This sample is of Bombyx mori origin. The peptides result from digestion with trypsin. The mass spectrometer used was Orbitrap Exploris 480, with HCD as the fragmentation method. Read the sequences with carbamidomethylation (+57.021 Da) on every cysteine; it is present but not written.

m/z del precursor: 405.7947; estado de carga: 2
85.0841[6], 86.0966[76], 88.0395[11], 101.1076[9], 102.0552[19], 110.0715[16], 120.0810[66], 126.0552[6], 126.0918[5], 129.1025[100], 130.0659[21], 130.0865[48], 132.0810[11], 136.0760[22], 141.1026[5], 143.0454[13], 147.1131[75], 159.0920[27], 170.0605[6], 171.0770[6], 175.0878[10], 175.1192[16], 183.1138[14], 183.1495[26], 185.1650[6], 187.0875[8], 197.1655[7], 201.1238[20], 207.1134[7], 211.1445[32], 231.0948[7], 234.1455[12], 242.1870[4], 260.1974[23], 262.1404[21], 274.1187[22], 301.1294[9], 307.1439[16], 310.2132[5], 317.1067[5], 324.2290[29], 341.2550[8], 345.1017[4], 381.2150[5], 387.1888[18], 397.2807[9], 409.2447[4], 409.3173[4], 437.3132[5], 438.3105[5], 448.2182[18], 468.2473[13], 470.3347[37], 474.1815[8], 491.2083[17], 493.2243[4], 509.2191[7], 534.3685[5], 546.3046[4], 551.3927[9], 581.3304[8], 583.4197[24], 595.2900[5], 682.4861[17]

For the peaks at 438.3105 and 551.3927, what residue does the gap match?
Observed difference: 113.0822. Matching residue: leucine or isoleucine (L/I). Residue mass: 113.0841.

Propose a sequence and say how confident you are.
KVLPILK
P(correct): 98%

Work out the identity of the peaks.
86.0966: imm L/I, 101.1076: a1, 129.1025: y1-18, 130.0865: y1-17, 147.1131: y1, 211.1445: b2-17, 242.1870: y2-18, 260.1974: y2, 310.2132: int(VLP), 324.2290: b3-17, 341.2550: b3, 397.2807: prec-17(2+), 437.3132: int(LPIL), 438.3105: b4, 470.3347: y4, 534.3685: b5-17, 551.3927: b5, 583.4197: y5, 682.4861: y6

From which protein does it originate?
RNA polymerase II-associated protein 1 (A0A8R2QYG1), residues 805 to 811 (other genes whose proteins hold it: 4).

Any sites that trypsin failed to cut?
1 left uncut: after K1.

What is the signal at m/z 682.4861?
That peak, m/z 682.4861, is y6: the last 6 residues (VLPILK), charge 1+.